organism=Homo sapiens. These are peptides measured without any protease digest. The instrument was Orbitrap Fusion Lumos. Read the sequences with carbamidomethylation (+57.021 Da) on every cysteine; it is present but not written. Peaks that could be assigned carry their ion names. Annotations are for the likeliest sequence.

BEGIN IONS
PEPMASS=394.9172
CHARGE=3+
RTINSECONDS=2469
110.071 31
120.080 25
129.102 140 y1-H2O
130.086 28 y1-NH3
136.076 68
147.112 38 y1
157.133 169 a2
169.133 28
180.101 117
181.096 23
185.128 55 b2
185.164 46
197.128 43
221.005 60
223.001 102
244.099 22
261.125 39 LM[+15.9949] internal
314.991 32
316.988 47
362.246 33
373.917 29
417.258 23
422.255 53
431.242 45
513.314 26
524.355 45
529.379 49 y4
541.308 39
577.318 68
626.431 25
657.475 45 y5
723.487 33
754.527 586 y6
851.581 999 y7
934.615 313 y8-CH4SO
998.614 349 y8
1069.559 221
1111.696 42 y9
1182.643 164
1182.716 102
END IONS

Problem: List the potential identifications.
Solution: {"ALM[+15.9949]PPKLRLK": "confident, 99%"}

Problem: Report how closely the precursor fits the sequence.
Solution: The calculated value is m/z 394.9179, and the resulting error is -1.7 ppm.

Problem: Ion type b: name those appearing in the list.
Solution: b2.

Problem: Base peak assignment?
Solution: The annotation at m/z 851.581 is y7, which stands for the last 7 residues (PPKLRLK), charge 1+.